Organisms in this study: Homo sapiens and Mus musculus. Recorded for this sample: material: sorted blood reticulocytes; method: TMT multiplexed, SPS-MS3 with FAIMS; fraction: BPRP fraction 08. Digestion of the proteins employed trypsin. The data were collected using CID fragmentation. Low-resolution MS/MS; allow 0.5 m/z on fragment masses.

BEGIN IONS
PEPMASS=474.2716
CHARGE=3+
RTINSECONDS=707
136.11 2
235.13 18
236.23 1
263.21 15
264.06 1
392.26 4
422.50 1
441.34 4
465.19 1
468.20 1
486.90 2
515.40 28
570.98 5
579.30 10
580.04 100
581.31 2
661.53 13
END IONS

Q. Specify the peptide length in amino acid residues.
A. Residues: 10.

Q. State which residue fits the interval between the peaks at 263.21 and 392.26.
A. The gap equals 129.05 and corresponds to glutamate (E), which has a residue mass of 129.04.

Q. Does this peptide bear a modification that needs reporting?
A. Yes. Mods: a TMT 6/10/11-plex tag on K10.

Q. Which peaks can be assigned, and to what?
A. y7^2 (515.40) | y8^2 (580.04) | y9^2 (661.53) | y9^3 (441.34) | b2 (263.21) | b3 (392.26) | y8-18^2 (570.98) | a2 (235.13) | imm Y (136.11)

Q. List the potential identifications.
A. VYEGERPLTK[TMT6plex] (0.99)

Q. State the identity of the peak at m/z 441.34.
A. The identity of the m/z 441.34 peak is y9^3: the last 9 residues (YEGERPLTK), charge 3+.

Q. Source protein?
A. Endoplasmic reticulum chaperone BiP (HSPA5, P11021, Homo sapiens), residues 465 to 474 (other genes whose proteins hold it: 1).

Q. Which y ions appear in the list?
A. y7, y8 and y9.